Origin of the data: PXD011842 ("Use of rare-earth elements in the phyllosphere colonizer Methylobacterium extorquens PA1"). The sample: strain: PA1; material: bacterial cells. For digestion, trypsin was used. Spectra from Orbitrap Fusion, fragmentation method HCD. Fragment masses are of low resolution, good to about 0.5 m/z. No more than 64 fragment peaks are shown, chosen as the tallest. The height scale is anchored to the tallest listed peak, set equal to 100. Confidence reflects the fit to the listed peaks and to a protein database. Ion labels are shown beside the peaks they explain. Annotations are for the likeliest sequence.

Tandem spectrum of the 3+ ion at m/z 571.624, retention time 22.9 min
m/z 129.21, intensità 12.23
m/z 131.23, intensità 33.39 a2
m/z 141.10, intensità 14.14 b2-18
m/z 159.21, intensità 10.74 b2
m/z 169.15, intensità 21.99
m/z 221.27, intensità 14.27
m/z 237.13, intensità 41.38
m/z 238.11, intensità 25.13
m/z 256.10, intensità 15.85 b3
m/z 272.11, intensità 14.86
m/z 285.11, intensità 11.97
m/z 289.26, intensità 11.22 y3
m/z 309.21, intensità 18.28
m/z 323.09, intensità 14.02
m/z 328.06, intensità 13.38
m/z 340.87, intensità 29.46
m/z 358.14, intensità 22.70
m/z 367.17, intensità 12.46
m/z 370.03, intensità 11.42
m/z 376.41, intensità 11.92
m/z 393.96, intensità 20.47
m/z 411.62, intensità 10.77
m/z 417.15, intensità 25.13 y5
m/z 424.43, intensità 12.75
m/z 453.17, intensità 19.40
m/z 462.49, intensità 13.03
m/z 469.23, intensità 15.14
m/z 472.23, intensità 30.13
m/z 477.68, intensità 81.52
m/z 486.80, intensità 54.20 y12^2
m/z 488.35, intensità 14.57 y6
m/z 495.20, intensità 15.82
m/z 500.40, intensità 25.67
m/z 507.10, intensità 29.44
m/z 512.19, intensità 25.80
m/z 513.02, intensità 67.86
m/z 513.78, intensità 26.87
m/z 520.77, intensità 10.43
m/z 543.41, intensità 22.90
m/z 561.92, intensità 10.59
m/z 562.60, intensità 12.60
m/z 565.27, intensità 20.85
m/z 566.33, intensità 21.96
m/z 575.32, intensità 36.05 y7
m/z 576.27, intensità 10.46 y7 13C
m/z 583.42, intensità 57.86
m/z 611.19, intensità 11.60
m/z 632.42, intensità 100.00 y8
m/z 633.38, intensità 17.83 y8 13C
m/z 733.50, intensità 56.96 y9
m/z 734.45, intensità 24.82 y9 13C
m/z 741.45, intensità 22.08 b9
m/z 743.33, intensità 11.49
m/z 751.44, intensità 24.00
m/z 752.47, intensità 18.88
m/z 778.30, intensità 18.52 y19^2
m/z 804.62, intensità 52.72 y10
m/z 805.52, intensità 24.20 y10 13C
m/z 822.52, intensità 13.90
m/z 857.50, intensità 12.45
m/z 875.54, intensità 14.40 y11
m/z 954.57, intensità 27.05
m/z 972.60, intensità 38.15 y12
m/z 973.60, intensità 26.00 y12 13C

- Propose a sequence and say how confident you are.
  * SAPGTAANAPAATGSAGAAAK [99%]

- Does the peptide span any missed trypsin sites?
  No missed sites.

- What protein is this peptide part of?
  DUF2147 domain-containing protein (KEC54_18765, A0AAX3WAI9), residues 192 to 212; it is shared, with other genes numbering 1.

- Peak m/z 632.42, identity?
  Peak at m/z 632.42, assigned y8: the last 8 residues (GSAGAAAK), charge 1+.